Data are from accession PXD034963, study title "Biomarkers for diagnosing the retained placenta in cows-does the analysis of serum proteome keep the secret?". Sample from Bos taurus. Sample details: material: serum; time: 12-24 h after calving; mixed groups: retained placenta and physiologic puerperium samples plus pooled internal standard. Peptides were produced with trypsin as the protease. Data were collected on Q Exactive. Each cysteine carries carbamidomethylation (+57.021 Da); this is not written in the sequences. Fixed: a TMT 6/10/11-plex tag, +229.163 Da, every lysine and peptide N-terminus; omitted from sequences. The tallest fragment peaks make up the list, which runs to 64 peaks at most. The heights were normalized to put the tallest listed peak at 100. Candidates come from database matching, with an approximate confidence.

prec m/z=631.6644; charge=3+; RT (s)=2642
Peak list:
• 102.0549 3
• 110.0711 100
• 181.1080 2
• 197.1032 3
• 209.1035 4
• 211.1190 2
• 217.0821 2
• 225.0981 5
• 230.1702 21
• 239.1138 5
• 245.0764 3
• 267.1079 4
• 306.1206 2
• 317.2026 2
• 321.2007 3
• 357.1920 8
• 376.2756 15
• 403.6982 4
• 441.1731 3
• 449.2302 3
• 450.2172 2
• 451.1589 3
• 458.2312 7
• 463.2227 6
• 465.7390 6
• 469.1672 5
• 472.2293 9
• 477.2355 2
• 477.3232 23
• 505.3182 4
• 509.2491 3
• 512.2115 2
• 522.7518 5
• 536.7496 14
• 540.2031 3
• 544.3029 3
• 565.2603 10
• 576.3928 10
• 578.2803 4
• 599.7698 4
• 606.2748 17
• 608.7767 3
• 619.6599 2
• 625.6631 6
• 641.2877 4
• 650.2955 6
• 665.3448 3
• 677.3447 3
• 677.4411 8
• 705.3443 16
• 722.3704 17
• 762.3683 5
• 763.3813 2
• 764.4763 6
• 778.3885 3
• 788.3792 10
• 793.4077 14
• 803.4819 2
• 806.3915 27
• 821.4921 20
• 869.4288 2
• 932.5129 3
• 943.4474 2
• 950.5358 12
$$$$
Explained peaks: 376.2756 -> y1 +K | 477.3232 -> y2 +T | 576.3928 -> y3 +V | 677.4411 -> y4 +T | 764.4763 -> y5 +S | 821.4921 -> y6 +G | 950.5358 -> y7 +E | 544.3029 -> y8++ +H | 317.2026 -> b1 +S | 477.2355 -> b2 +C | 606.2748 -> b3 +E | 705.3443 -> b4 +V | 806.3915 -> b5 +T | 943.4474 -> b6 +H | 472.2293 -> b6++ | 536.7496 -> b7++ +E | 565.2603 -> b8++ +G | 608.7767 -> b9++ +S | 803.4819 -> y6-H2O | 788.3792 -> b5-H2O | 463.2227 -> b6-H2O++ | 599.7698 -> b9-H2O++ | 650.2955 -> b10-H2O++ | 578.2803 -> a3 | 677.3447 -> a4 | 625.6631 -> p-H2O+++ | 211.1190 -> TH-CO internal | 239.1138 -> TH internal | 267.1079 -> HE internal | 102.0549 -> immonium E | 110.0711 -> immonium H | 230.1702 -> tag ion
Putative IDs:
1. SCEVTHEGSTVTK (99%)
Modifications: only the fixed ones
Chemical formula: C73[13C]8H135N19[15N]2O28S
Intensity explained: 73%
Bond coverage: 12 of 12
Precursor neutral mass: 1891.971 Da